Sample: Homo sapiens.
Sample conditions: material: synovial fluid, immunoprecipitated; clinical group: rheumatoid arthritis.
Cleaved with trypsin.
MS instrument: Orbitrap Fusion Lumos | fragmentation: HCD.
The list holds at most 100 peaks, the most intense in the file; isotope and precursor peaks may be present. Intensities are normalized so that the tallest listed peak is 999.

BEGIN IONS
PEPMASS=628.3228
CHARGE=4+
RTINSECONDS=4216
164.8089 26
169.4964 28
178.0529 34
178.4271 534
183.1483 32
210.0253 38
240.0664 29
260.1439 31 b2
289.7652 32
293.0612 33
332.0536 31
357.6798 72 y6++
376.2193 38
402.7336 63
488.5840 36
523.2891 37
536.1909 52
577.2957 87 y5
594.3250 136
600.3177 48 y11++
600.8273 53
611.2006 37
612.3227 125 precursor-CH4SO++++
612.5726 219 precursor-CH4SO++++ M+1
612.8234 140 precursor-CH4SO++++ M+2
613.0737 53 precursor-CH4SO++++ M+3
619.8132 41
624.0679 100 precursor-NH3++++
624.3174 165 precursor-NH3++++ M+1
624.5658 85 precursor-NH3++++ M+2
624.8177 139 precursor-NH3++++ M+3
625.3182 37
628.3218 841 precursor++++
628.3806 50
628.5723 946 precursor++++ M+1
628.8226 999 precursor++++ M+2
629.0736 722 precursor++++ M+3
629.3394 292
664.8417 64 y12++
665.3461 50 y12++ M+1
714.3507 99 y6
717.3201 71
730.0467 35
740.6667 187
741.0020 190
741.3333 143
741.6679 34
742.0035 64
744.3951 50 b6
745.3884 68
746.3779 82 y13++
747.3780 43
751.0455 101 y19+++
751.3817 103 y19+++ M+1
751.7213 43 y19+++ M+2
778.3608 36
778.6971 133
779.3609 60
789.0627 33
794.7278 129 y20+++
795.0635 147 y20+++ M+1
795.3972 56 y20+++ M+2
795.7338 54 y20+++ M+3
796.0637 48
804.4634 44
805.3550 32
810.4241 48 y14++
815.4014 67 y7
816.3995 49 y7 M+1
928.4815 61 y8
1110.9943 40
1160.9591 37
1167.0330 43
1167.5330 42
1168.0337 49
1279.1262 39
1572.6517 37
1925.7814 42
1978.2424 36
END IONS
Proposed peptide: KMLEEIM[+15.9949]KYEASILTHDSSIR (prob. 98%)
Modifications: oxidation on M7
Bonds covered: 11 of 20
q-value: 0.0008
Protein: Fibrinogen gamma chain (FGG, P02679)
Residues: 114-134
Species: Homo sapiens
Precursor neutral mass: 2509.262 Da